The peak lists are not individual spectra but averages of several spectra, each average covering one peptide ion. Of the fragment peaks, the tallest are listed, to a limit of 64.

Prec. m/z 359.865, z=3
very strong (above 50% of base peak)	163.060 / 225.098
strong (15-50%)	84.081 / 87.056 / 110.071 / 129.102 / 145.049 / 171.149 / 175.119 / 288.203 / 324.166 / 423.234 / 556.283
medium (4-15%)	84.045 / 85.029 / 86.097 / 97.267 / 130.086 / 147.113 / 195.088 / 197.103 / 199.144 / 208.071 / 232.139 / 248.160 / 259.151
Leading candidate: SHVVVNGHTK
Estimated confidence: 99%
Formula: C46H76N16O14; Theoretical neutral mass: 1076.5727 Da; Backbone bonds with an ion: 6 of 9; Protein's organism: Escherichia coli
Explained peaks:
| m/z | ion |
|---|---|
| 147.11 | y1 |
| 248.16 | y2 |
| 556.28 | y5 |
| 225.10 | b2 |
| 324.17 | b3 |
| 423.23 | b4 |
| 129.10 | y1-H2O |
| 130.09 | y1-NH3 |
| 197.10 | a2 |
| 84.08 | K-NH3 immonium |
| 87.06 | N immonium |
| 110.07 | H immonium |

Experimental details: Species of origin: Escherichia coli. Precursors were fragmented using HCD.